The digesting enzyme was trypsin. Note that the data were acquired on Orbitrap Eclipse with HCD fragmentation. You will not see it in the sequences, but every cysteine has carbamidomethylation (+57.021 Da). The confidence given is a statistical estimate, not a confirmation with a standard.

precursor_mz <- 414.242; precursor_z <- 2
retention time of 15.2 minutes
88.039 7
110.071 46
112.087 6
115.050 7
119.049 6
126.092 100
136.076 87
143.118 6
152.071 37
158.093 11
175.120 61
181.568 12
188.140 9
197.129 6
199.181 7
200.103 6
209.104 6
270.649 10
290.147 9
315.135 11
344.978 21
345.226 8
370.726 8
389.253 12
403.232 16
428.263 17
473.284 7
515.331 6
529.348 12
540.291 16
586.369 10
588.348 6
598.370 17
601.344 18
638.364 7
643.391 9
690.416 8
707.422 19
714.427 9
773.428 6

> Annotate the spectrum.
{"175.120": "y1", "345.226": "y3", "473.284": "y4", "643.391": "y5", "370.726": "y6^2", "158.093": "y1-NH3", "112.087": "Imm-R-NH3", "126.092": "Imm-K(ac)-NH3", "143.118": "Imm-K(ac)"}

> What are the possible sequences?
SPK(+42.01)QIGR (0.99)

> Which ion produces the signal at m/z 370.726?
The ion at m/z 370.726 is y6^2, corresponding to the last 6 residues (PKQIGR), charge 2+.

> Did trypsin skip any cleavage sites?
None.

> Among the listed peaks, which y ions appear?
y1, y3, y4, y5 and y6.

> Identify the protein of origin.
Transcriptional modulator WTM1 (WTM1, Q12363), residues 397 to 403.